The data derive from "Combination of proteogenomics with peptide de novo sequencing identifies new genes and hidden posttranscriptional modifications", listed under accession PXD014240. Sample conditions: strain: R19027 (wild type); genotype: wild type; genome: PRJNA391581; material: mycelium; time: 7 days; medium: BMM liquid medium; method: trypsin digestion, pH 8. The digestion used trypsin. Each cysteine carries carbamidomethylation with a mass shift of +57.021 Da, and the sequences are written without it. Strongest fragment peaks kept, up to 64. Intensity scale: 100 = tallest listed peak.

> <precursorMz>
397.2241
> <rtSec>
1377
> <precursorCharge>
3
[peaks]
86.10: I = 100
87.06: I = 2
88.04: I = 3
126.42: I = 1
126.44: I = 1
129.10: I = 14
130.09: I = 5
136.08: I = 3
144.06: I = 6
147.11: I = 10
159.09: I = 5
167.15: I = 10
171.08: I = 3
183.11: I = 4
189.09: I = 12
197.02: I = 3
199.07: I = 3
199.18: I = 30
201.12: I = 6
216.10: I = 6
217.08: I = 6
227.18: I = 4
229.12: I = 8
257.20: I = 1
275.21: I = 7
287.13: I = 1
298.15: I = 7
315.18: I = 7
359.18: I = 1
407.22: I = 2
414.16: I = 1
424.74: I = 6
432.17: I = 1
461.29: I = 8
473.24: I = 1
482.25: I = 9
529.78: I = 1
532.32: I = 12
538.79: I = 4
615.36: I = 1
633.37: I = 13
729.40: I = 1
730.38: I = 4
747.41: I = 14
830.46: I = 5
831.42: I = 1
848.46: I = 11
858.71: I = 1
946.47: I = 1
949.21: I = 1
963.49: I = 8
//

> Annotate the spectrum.
86.10 = immonium L/I, 87.06 = immonium N, 88.04 = immonium D, 129.10 = y1-H2O, 130.09 = y1-NH3, 147.11 = y1, 159.09 = immonium W, 189.09 = int DT-CO, 199.07 = int DT-H2O, 199.18 = a2, 201.12 = int LD-CO, 216.10 = int TN, 217.08 = int DT, 227.18 = b2, 229.12 = int LD, 257.20 = y2-H2O, 275.21 = y2, 287.13 = int NTA, 315.18 = int WK, 424.74 = y7^2, 432.17 = int DTNT, 461.29 = y3, 482.25 = y8^2, 529.78 = y9-H2O^2, 532.32 = y4, 538.79 = y9^2, 615.36 = y5-H2O, 633.37 = y5, 729.40 = y6-H2O, 730.38 = y6-NH3, 747.41 = y6, 830.46 = y7-H2O, 848.46 = y7, 946.47 = y8-NH3, 963.49 = y8

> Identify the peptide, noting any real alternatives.
LLDTNTAWKK
Posterior probability: 0.99

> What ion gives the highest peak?
That peak, m/z 86.10, is immonium L/I: the immonium ion of leucine or isoleucine.

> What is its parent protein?
Catalase-peroxidase (katG, A0A8S8ZXI8), residues 625 to 634.